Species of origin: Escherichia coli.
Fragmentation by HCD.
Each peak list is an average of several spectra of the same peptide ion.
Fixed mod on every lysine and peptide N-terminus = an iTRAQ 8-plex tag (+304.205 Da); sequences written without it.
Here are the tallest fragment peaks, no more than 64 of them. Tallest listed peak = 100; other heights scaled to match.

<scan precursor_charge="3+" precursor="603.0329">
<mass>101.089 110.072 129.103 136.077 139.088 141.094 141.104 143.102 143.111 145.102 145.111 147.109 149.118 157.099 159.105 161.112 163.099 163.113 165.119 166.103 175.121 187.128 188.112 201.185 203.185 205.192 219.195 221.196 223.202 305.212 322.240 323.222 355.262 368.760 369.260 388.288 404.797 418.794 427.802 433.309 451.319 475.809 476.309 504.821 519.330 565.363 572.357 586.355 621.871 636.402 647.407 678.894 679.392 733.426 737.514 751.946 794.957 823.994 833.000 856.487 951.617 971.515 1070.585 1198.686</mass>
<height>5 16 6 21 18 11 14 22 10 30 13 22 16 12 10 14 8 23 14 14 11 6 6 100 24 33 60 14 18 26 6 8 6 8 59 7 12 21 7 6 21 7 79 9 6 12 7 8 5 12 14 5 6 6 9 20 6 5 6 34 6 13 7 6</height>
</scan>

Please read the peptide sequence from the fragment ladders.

Precursor at m/z 603.0329 and 3+, hence neutral mass 1806.077 Da.

y series | from C-terminus | start H2O + H+ (19.018):
y1 451.319: +432.301 = K(+304.21)
y2 565.363: +114.044 = N
y3 636.402: +71.039 = A
y5 856.487: +220.085 = a gap that could be G + Y
y6 971.515: +115.028 = tentatively D
y7 1070.585: +99.070 = V
Last y -> MH+ (whole peptide): 736.50 = K(+304.21) with the terminal +304.21

Reading the b ions from the N-terminus, with a proton (1.007) as the start:
b1 737.514: +736.507 = K(+304.21) with the terminal +304.21
b3 951.617: +214.103 = a gap that could be D + V

These steps get as far as KV{115.028}{220.085}ANK, leaving the gaps open.

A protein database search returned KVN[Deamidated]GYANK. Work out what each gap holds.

N[Deamidated] weighs 115.027, for the gap of 115.028.
GY weighs 220.085, for the gap of 220.085.
Total: 1806.077 Da calculated, 1806.077 Da from the precursor.

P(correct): 0.99
Peak annotations:
mz,ion
136.077,imm. Y
305.212,cleaved tag
369.260,b1^2+
418.794,b2^2+
433.309,y1-18
451.319,y1
476.309,b3^2+
504.821,b4^2+
565.363,y2
586.355,b5^2+
621.871,b6^2+
636.402,y3
678.894,b7^2+
679.392,b7^2+ isotope
737.514,b1
856.487,y5
951.617,b3
971.515,y6
1070.585,y7